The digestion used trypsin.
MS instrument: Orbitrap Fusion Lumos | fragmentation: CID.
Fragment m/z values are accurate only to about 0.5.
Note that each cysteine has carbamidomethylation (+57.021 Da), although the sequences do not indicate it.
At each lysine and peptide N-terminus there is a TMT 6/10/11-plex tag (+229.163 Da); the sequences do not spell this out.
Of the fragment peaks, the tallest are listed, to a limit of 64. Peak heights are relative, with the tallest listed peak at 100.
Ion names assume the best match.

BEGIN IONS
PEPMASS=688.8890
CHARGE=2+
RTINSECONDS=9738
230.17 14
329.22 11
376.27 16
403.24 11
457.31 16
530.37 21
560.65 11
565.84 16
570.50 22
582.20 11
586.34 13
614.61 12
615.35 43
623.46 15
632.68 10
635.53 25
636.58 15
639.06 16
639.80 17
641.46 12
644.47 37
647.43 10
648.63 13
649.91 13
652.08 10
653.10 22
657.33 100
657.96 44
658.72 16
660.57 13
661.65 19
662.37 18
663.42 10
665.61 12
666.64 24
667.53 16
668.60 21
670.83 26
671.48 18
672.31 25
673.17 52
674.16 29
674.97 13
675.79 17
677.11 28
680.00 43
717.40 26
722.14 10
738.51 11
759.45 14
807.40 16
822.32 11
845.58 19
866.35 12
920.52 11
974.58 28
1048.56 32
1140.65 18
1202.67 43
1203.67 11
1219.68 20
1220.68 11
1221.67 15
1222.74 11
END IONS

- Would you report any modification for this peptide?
  Modifications to report: none.

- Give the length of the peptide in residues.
  9 residues in total.

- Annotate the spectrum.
  b1	329.22
y3	403.24
b2	457.31
b3	570.50
precursor-18^2	680.00
b4	717.40
y6	807.40
b5	845.58
y7	920.52
b6	974.58
y8	1048.56
b8	1202.67
b8 iso1	1203.67

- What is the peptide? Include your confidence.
  VQIFQELDR (99%)

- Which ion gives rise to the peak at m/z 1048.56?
  The signal at m/z 1048.56 corresponds to y8, namely the last 8 residues (QIFQELDR), charge 1+.

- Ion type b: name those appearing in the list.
  b1, b2, b3, b4, b5, b6 and b8.